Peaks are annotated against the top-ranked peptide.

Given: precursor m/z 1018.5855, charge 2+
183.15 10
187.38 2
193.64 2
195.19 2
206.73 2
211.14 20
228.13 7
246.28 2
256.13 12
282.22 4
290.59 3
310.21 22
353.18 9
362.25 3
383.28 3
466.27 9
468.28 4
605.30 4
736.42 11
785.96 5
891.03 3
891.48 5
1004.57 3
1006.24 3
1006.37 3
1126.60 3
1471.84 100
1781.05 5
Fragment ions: 891.48 y8, 1004.57 y9 +I, 1471.84 y14, 736.42 y14++, 785.96 y15++ +V, 1781.05 y17 +PL, 891.03 y17++, 256.13 b3 +(fo)-AGV, 353.18 b4 +P, 466.27 b5 +L, 228.13 a3, 183.15 int. PL-CO, 211.14 int. PL, 310.21 int. VPL, 468.28 int. PGSLL
Likeliest peptide: (fo)-AGVPLVPGSLLITSVEEAKK
Est. probability: 0.40

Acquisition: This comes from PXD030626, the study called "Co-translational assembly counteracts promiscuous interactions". Sample: Saccharomyces cerevisiae. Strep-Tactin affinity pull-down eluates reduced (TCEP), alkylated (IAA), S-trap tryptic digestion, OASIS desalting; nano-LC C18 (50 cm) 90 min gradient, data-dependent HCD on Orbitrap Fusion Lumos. Sample conditions: material: affinity pull-down eluate. The digesting enzyme was trypsin. The mass spectrometer used for acquisition was Orbitrap Fusion Lumos. Fragments with a clear isotope pattern were recalculated as singly charged ions.